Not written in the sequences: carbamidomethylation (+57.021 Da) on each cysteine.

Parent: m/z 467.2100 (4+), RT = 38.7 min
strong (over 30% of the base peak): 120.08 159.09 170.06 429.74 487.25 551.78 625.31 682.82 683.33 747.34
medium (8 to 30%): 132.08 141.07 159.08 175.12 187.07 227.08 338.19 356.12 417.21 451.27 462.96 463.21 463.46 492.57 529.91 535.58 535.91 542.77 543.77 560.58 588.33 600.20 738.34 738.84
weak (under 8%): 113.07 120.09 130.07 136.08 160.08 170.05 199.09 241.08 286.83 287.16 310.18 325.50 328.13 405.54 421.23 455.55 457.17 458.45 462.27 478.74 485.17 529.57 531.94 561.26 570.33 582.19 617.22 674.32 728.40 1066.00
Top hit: WGEEDFEDNRHLYR 90%
PTMs: none | Molecular formula: C82H112N24O27 | Matched intensity: 67% | Source protein: DEP domain-containing protein 1B (DEPDC1B, Q8WUY9) | Location: 92-105 | Observed mass: 1864.811 Da
Identified fragments: immonium F = 120.08 | immonium Y = 136.08 | int(GE-CO) = 159.08 | immonium W = 159.09 | y1 = 175.12 | int(GE) = 187.07 | y6+++ = 286.83 | y2 = 338.19 | y9+++ = 417.21 | y6-NH3++ = 421.23 | y6++ = 429.74 | y3 = 451.27 | y10+++ = 455.55 | precursor-NH3++++ = 462.96 | y7-NH3++ = 478.74 | y7++ = 487.25 | y8-H2O++ = 542.77 | y8++ = 551.78 | y13+++ = 560.58 | y4 = 588.33 | b5 = 617.22 | y9++ = 625.31 | y10-NH3++ = 674.32 | y10++ = 682.82 | y10++ M+1 = 683.33 | y11-H2O++ = 738.34 | y11-NH3++ = 738.84 | y11++ = 747.34

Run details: The sample analysed here came from Homo sapiens. Enzyme used for proteolysis: trypsin. Note that fragmentation was by HCD.